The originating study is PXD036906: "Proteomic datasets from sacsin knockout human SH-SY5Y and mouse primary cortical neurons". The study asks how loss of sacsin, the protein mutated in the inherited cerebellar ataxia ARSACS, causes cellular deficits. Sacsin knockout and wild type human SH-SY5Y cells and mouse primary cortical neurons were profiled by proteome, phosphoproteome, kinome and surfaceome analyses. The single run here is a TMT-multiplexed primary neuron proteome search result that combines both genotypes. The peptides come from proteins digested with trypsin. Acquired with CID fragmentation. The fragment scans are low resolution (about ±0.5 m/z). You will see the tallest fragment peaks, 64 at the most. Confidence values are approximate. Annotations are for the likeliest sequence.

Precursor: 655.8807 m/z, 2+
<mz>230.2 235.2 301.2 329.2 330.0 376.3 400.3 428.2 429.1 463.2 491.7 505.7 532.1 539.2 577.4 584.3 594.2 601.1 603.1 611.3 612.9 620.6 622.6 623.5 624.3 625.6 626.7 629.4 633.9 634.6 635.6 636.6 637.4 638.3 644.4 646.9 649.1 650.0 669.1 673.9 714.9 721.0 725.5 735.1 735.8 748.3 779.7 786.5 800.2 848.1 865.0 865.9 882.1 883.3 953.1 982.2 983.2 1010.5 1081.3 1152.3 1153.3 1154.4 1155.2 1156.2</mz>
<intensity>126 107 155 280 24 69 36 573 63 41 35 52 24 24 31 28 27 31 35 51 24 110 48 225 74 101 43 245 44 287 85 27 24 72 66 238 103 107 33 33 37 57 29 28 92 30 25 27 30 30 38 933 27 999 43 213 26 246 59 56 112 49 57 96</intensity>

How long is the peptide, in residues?
7 residues in total.

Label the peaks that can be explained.
y1 +K[TMT6plex] (376.3); y2 +S (463.2); y5 +PC[Carbamidomethyl]Y (883.3); y6^2 +V (491.7); b1 +[TMT6plex]-V (329.2); b2 +V (428.2); a1 (301.2); a2 (400.3); precursor-H2O^2 (646.9); b2 13C (429.1)

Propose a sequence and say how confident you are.
1. [TMT6plex]-VVPC[Carbamidomethyl]YSK[TMT6plex] (prob. 95%)

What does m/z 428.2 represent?
m/z 428.2 is due to b2, that is, the first 2 residues (VV), charge 1+.